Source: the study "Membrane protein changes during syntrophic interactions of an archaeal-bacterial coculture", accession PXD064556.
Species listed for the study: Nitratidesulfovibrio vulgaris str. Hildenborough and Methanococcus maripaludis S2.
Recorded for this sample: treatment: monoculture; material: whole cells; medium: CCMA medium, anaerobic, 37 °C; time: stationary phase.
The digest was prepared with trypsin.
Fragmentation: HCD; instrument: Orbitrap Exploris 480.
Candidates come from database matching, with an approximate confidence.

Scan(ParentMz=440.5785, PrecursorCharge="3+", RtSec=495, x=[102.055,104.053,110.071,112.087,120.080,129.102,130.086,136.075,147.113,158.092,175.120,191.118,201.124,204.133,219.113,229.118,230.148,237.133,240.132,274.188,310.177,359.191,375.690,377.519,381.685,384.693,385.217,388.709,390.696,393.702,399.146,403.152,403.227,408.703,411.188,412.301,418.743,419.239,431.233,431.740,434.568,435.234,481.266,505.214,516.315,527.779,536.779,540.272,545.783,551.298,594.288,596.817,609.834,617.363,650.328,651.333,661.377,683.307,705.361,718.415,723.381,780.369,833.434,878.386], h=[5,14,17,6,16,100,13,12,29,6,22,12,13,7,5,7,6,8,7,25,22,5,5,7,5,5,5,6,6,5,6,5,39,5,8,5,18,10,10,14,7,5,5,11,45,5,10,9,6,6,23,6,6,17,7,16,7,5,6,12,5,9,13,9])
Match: TKEKDTTLEVR, almost certain, 99%
Modifications: none
Monoisotopic mass: 1318.7092 Da
Mass error: +3.3 ppm
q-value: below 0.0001
From protein: Fido domain-containing protein (MMP0742, Q6LZ87)
Residues: 103-113
Organism: Methanococcus maripaludis
Peak identities: 516.315 (y4), 403.227 (y3), 274.188 (y2), 175.120 (y1), 617.363 (y5), 833.434 (y7), 718.415 (y6), 536.779 (y9-H2O^2), 434.568 (prec-H2O^3), 609.834 (y10^2), 112.087 (imm(R-NH3)), 545.783 (y9^2), 230.148 (b2), 158.092 (y1-NH3), 102.055 (imm(E)), 481.266 (y8^2), 408.703 (y7-NH3^2), 393.702 (b7-H2O^2), 385.217 (y3-H2O), 359.191 (b3)